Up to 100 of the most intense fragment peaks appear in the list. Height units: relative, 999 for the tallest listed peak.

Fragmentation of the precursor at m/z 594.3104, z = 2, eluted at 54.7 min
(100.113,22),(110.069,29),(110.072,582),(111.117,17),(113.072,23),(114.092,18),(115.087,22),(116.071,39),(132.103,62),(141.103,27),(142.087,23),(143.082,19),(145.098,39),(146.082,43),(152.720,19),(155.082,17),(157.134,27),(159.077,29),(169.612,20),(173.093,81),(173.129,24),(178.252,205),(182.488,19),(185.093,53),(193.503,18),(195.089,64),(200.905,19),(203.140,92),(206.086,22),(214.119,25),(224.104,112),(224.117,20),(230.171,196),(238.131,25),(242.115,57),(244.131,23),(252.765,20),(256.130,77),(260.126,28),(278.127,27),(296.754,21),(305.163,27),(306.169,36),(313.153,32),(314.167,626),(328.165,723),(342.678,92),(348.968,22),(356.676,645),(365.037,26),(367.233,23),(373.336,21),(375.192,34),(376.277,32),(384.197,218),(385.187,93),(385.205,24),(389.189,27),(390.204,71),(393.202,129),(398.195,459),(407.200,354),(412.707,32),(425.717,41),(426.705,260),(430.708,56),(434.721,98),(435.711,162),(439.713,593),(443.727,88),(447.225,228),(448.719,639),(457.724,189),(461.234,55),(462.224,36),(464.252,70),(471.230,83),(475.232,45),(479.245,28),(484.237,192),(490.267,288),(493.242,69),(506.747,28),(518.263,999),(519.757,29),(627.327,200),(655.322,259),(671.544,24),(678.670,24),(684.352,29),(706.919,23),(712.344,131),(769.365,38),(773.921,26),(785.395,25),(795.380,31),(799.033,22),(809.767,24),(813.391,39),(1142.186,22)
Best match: [+229.1629]-C[+57.0215]GAHGTTAAL (very strong, 99%)
Monoisotopic mass: 1186.5967 Da
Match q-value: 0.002
From protein: UPF0210 protein Dhaf_1127 (Dhaf_1127, B8FZW3)
Position in protein: 301-310
Protein's organism: Desulfitobacterium hafniense
Observed mass: 1186.606 Da
Order not shown by the fragments: none
What each peak is:
imm(H): 110.072
y1-H2O: 114.092
int AA-CO: 115.087
y1: 132.103
int AA: 143.082
int TA-CO: 145.098
int TA-H2O: 155.082
int GT: 159.077
int TA: 173.093
int HG: 195.089
y2: 203.140
cleaved tag: 230.171
int GTT-H2O: 242.115
int TAA: 244.131
int GTT: 260.126
b5 2+: 356.676
b1: 390.204
b6-H2O 2+: 398.195
b6 2+: 407.200
b2: 447.225
b7-H2O 2+: 448.719
b7 2+: 457.724
b8-H2O 2+: 484.237
a3: 490.267
b8 2+: 493.242
b3: 518.263
b9-H2O 2+: 519.757
a4: 627.327
b4: 655.322
a5: 684.352
b5: 712.344
a6: 785.395
b6-H2O: 795.380
b6: 813.391

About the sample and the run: The sample under study is from Desulfitobacterium hafniense DCB-2. Conditions of this sample: strain: DCB-2; material: cells; extract: OFF-Gel peptide fraction; fraction: 09. Enzymatic digestion was performed using trypsin. These are HCD spectra acquired on Orbitrap Fusion Lumos.